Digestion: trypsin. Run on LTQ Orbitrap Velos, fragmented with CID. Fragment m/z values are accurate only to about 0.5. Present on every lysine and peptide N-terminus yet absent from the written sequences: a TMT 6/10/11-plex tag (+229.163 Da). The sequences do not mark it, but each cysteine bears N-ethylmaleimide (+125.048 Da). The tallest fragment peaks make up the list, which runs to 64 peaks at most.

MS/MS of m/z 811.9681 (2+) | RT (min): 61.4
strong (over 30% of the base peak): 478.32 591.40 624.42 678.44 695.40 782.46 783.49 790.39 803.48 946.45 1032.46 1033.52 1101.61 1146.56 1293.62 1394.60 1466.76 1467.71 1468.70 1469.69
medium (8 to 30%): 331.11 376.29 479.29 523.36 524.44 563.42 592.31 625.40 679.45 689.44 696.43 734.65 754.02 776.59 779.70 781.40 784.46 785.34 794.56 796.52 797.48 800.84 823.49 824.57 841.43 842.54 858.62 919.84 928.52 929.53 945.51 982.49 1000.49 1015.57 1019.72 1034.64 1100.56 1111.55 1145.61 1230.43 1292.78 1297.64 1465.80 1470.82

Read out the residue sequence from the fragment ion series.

Precursor m/z = 811.9681, charge = 2+, neutral mass = 1621.922 Da.

The y series goes from the C-terminus, and its starting value is water plus a proton (19.018):
y1 376.29: +357.27 = K(+229.16)
y2 523.36: +147.07 = F
y3 624.42: +101.06 = T
y4 695.40: +70.98 = A
y5 782.46: +87.06 = S
y6 945.51: +163.05 = Y
y7 1032.46: +86.95 = S
y8 1145.61: +113.15 = L/I
y9 1292.78: +147.17 = F
Remainder from the last y ion to MH+: 330.15 = T with the terminal +229.16

b ladder (N-terminus first), start = proton (1.007):
b1 331.11: +330.10 = T with the terminal +229.16
b2 478.32: +147.21 = F
b3 591.40: +113.08 = L/I
b4 678.44: +87.04 = S
b5 841.43: +162.99 = Y
b6 928.52: +87.09 = S
b8 1100.56: +172.04 = maybe A + T, or D + G; order not shown
Beyond the last b ion, up to the whole peptide (MH+, less water): 504.36 = maybe F + K(+229.16), or K(+229.16) + M(+15.99); order not shown

TFISYSATFK, calculated mass 1621.912 Da, is the peptide that was matched. The steps do not tell L from I, so the letters chosen there are not shown by the ladders.

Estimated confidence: very high
Identified fragments:
- b1, 331.11
- y1, 376.29
- b2, 478.32
- y2, 523.36
- a3, 563.42
- b3, 591.40
- b3 isotope, 592.31
- y3, 624.42
- b4, 678.44
- y4, 695.40
- y5, 782.46
- b5-H2O, 823.49
- b5, 841.43
- b6, 928.52
- b6 isotope, 929.53
- y6, 945.51
- y7-NH3, 1015.57
- y7, 1032.46
- b8, 1100.56
- y8, 1145.61
- y9, 1292.78